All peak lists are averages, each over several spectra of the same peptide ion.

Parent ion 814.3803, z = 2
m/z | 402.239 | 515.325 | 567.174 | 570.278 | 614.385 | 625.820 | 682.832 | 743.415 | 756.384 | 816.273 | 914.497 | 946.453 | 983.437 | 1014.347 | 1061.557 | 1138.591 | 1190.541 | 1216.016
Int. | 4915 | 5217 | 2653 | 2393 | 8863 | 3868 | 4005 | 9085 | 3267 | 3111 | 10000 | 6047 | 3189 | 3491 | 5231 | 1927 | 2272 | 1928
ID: GFSDC[Carbamidomethyl]FGNEVLQVR
Estimated probability: 0.90
Molecular formula: C70H106N20O23S
Intensity explained: 61%
Bond coverage: 6 of 13
Peak identities: y3 402.239; y4 515.325; y5 614.385; y6 743.415; y8 914.497; y9 1061.557; b5 567.174; b9 1014.347

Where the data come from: Material from Zea mays was analysed. Fragment ions were generated by CID.